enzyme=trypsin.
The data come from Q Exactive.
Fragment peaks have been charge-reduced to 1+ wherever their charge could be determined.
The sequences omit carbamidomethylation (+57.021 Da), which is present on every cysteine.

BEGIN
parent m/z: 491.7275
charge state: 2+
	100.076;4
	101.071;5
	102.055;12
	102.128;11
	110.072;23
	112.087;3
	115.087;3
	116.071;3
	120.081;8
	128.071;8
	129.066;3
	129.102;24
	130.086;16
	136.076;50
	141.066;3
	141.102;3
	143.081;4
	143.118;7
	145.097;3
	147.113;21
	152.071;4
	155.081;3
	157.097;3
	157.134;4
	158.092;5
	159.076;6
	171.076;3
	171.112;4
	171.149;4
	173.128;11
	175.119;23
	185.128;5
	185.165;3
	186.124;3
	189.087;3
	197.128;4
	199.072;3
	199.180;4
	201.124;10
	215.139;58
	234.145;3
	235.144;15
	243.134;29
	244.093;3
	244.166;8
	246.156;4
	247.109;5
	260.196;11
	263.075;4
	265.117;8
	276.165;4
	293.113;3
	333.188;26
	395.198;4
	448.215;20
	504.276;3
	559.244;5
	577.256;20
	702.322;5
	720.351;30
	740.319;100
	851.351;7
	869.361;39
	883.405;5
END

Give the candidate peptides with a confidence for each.
IEYEDSAR
Probability correct: 0.99

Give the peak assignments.
y(6) (740.319); a(2) (215.139); immonium Y (136.076); y(7) (869.361); b(2) (243.134); y(3) (333.188); y(1) (175.119); y(5) (577.256); y(4) (448.215); immonium E (102.055); EY-CO internal (265.117); y(7)-H2O (851.351); SA internal (159.076); y(1)-NH3 (158.092); y(5)-H2O (559.244); y(2) (246.156); immonium R-NH3 (112.087); EY internal (293.113); SA-H2O internal (141.066)

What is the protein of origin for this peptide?
Guanine nucleotide-binding protein G(i) subunit alpha-2 (gnai2a, Q6TNT8), residues 93 to 100.

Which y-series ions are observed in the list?
y1, y2, y3, y4, y5, y6 and y7.